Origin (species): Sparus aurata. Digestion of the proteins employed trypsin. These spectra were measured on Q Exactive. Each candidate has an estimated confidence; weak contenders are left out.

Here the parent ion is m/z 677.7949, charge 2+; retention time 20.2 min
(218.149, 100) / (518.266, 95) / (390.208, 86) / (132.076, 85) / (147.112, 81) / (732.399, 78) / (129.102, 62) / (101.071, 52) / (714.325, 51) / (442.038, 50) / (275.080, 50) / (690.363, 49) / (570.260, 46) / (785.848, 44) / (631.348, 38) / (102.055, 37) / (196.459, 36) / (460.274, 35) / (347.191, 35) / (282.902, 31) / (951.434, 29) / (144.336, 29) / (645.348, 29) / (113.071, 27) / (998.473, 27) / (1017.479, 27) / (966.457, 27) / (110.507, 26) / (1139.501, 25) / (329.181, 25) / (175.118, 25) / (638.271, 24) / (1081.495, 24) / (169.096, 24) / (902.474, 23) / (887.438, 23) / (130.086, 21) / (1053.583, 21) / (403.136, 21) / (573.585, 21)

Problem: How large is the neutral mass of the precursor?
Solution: Neutral mass: 1353.575 Da; formula: (m/z − 1.00728) × 2.

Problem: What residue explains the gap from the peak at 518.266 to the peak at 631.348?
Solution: Between the peaks lies a gap of 113.082, matching leucine or isoleucine (L/I), for which the residue mass is 113.084.

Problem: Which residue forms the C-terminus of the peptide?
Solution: Arginine (R)

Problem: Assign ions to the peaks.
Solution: 175.118 (y1 +R) | 390.208 (y3 +SQ) | 518.266 (y4 +Q) | 631.348 (y5 +L) | 732.399 (y6 +T) | 966.457 (y8 +SM[Oxidation]) | 1081.495 (y9 +D) | 329.181 (int(LQS)) | 101.071 (immonium Q)

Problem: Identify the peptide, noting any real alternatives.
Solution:
  GTDDSM[Oxidation]TLQSQR [0.90]
Likely interfering peptide: NC[Carbamidomethyl]QNM[Oxidation]TEIEAK/2 at m/z 677.29, with 147.112 (y1) | 218.149 (y2) | 275.080 (b2) | 347.191 (y3) | 403.136 (b3) | 460.274 (y4) | 690.363 (y6) | 951.434 (y8)